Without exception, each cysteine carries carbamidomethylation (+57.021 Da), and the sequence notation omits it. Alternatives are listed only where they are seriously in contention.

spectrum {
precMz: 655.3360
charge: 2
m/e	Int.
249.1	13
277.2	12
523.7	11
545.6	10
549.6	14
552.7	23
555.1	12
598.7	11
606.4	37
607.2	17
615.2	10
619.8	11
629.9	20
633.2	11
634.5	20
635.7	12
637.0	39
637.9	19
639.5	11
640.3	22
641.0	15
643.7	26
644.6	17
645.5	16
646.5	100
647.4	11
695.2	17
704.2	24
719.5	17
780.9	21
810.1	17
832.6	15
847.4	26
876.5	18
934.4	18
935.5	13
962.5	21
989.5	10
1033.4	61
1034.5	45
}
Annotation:
y6: 606.4
y7 +L: 719.5
y9 +GA: 847.4
y10 +D: 962.5
y11 +A: 1033.4
y12(2+) +Y: 598.7
b2 +LY: 277.2
b7: 704.2
b9 +GD: 876.5
b10 +I: 989.5
a2: 249.1
precursor-18(2+): 646.5
y6 iso1: 607.2
y11 iso1: 1034.5
Sequence: LYADGALGDISSK, probability 0.99
Mods: none
Elemental formula: C57H92N14O21
Monoisotopic mass: 1308.6561 Da
Mass error: +1.0 ppm
Bond coverage: 8 of 12
Protein: Probable alanine--tRNA ligase, chloroplastic (KP509_20G012400, A0A8T2SG54)
Organism: Ceratopteris richardii
Residues the ladder does not order: G5-A6, G8-D9, S11-K13

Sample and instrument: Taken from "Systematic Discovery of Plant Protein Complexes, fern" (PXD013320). Biological source: Ceratopteris richardii. Digestion: trypsin. Recorded on Orbitrap Fusion. Fragments were measured at unit resolution, so match them within 0.5 m/z.